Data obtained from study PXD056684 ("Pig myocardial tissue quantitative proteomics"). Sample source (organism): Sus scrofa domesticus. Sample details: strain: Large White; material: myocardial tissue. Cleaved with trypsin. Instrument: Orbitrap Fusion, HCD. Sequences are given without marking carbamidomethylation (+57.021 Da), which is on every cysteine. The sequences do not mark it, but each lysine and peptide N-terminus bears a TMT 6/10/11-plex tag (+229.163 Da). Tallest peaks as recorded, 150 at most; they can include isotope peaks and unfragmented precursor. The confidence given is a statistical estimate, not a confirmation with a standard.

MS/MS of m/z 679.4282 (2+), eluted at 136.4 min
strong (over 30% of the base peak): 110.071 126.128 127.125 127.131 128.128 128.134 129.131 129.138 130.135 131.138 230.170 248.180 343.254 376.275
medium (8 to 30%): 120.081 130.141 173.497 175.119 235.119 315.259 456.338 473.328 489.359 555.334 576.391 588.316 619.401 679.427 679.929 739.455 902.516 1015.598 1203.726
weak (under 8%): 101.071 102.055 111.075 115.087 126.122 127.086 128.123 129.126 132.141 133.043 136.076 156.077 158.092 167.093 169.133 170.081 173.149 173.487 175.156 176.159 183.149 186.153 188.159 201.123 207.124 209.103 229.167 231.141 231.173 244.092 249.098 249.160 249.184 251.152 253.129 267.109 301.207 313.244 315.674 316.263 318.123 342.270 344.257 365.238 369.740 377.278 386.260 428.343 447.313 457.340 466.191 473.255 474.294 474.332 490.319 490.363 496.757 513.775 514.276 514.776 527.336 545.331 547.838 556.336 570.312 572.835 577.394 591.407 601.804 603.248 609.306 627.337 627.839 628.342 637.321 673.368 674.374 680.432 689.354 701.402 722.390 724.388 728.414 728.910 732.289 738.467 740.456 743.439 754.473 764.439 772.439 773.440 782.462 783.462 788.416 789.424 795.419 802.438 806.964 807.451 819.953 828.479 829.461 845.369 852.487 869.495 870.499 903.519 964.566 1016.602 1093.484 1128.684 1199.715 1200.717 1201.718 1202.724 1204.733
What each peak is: 126.122 (reporter) | 126.128 (reporter) | 127.125 (reporter) | 127.131 (reporter) | 128.123 (reporter) | 128.128 (reporter) | 128.134 (reporter) | 129.126 (reporter) | 129.131 (reporter) | 129.138 (reporter) | 130.135 (reporter) | 130.141 (reporter) | 131.138 (reporter) | 132.141 (reporter isotope) | 136.076 (Imm-Y) | 230.170 (whole tag) | 231.173 (whole tag isotope) | 315.259 (a1) | 316.263 (a1 isotope) | 343.254 (b1) | 344.257 (b1 isotope) | 376.275 (y1) | 377.278 (y1 isotope) | 428.343 (a2) | 456.338 (b2) | 457.340 (b2 isotope) | 489.359 (y2) | 490.363 (y2 isotope) | 576.391 (y3) | 577.394 (y3 isotope) | 591.407 (a3) | 619.401 (b3) | 679.427 (parent++) | 679.929 (parent++ isotope) | 680.432 (parent++ 2nd isotope) | 739.455 (y4) | 740.456 (y4 isotope) | 754.473 (a4) | 782.462 (b4) | 783.462 (b4 isotope) | 869.495 (b5) | 870.499 (b5 isotope) | 902.516 (y5) | 903.519 (y5 isotope) | 964.566 (b6-H2O) | 1015.598 (y6) | 1016.602 (y6 isotope)
Best hit: IIYYSLK
Probability correct: 55%
Could also be: IYIYSLK (20%)
Two adjacent residues could be the other way round.
Neutral mass: 1356.842 Da